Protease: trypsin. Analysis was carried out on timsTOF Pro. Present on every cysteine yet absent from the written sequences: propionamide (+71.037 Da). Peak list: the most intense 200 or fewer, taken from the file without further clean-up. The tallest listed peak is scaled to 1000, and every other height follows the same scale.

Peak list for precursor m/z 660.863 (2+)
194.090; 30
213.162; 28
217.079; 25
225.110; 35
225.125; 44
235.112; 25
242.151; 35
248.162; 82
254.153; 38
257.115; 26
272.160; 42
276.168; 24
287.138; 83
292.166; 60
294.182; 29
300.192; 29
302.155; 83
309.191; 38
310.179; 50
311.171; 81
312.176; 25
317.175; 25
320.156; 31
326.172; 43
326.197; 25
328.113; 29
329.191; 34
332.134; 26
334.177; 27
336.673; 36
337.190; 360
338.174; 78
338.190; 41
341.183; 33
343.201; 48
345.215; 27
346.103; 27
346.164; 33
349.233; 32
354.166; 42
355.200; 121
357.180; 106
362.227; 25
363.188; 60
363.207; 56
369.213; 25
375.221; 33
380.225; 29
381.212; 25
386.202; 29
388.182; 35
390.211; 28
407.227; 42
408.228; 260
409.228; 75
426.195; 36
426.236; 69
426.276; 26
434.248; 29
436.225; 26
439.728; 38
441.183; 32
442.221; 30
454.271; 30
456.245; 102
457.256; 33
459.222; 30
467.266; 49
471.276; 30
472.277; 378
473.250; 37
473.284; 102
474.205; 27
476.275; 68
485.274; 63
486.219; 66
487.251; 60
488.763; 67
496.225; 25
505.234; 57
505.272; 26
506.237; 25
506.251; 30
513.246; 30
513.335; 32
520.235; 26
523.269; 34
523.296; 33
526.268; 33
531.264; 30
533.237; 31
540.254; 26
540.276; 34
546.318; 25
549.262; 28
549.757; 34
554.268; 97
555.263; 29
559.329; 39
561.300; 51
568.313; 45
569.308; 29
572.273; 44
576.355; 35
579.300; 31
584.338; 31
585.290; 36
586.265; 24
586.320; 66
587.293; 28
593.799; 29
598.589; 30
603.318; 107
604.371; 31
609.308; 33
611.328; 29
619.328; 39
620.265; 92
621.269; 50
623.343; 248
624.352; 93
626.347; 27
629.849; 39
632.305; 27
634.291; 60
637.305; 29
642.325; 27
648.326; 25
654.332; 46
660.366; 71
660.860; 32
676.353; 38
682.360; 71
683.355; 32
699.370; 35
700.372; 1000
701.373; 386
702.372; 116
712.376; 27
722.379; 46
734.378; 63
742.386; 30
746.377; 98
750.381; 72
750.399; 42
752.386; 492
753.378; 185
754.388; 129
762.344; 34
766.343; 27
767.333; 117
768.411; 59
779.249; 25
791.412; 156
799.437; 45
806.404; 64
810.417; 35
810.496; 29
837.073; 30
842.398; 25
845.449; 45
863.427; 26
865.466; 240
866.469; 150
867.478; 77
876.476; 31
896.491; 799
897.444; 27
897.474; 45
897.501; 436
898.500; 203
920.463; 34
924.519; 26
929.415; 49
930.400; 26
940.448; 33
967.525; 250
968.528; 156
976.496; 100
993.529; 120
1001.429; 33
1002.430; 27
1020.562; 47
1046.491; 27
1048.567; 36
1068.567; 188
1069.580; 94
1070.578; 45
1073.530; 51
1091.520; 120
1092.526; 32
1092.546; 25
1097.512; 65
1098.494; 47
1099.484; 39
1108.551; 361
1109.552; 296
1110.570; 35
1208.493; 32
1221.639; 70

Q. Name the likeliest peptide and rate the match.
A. VLDQIEFLDTK (prob. 99%)

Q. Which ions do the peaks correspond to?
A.
y6: 752.386
y9: 1108.551
y9 13C: 1109.552
y5: 623.343
y7: 865.466
y7 13C: 866.469
y8: 993.529
y9-17: 1091.520
int. LDQ: 357.180
b4: 456.245
y8-17: 976.496
y5 13C: 624.352
y2: 248.162
y7 13C2: 867.478
y10: 1221.639
y4: 476.275
y8-17^2: 488.763
int. DQIE: 486.219
y6-18: 734.378
y3: 363.188
int. EFLD: 505.234
b3-18: 310.179
b7: 845.449
y3-17: 346.164
precursor^2: 660.860
y9-17 13C: 1092.526
a3: 300.192
y10^2: 611.328
b2: 213.162
int. EFLD 13C: 506.237

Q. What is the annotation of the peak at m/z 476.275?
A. m/z 476.275 corresponds to y4, i.e. the last 4 residues (LDTK), charge 1+.

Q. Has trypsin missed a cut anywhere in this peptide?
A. No missed sites.